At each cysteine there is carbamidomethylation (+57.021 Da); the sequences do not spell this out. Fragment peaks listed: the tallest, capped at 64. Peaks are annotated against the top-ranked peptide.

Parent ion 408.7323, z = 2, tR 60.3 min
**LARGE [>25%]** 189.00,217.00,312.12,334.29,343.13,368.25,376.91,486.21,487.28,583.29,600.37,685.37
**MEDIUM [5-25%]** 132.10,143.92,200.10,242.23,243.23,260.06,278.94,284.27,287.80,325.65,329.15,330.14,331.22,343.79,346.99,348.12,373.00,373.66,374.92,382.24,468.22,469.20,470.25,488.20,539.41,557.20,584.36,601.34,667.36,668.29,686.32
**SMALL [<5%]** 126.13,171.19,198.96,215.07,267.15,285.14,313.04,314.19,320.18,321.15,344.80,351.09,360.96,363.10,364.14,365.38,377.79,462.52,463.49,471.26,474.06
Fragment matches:
  132.10 y1 +L
  260.06 y2 +Q
  331.22 y3 +A
  487.28 y4 +R
  600.37 y5 +L
  217.00 b2 +DT
  330.14 b3 +L
  486.21 b4 +R
  557.20 b5 +A
  685.37 b6 +Q
  343.13 b6^2
  242.23 y2-18
  470.25 y4-17
  198.96 b2-18
  312.12 b3-18
  468.22 b4-18
  667.36 b6-18
  189.00 a2
  471.26 y4-17+i
  488.20 y4+i
  601.34 y5+i
  686.32 b6+i
Best hit: DTLRAQL
Confidence: confident
Modified residues: none | Bond coverage: 5 of 6 | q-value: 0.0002

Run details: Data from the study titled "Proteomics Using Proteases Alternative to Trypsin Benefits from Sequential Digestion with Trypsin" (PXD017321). The sample under study is from Schizosaccharomyces pombe OY26. Sample conditions: strain: oy26; material: whole cell lysate; extract: in-gel digest with AspN. Digest: Asp-N. The instrument in this experiment was LTQ Orbitrap Elite; ions were fragmented by CID. Fragment m/z values are accurate only to about 0.5.